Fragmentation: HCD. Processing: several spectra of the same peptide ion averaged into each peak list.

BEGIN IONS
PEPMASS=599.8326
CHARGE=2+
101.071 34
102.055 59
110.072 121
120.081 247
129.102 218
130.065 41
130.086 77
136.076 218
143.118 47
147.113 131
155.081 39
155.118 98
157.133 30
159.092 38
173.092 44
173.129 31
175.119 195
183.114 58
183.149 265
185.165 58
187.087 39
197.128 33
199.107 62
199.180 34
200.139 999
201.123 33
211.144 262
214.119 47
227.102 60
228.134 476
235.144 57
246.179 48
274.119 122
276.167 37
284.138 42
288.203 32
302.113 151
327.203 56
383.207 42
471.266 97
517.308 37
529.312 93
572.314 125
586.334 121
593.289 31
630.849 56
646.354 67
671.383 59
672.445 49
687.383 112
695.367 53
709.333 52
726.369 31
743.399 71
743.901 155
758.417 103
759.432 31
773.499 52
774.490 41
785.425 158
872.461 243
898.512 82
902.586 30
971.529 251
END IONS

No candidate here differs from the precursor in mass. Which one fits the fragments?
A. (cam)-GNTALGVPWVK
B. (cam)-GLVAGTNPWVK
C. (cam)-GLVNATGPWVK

Option C, (cam)-GLVNATGPWVK. Looking at matched b and y ions, we get 3 for A, 7 for B and 10 for C.

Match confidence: 99%
Annotated peaks: 129.10 y1-H2O | 130.09 y1-NH3 | 147.11 y1 | 159.09 Imm-W | 200.14 a2 | 228.13 b2 | 246.18 y2 | 327.20 b3 | 383.21 internal PWV | 529.31 y4 | 586.33 y5 | 687.38 y6 | 758.42 y7 | 759.43 y7 isotope | 872.46 y8 | 971.53 y9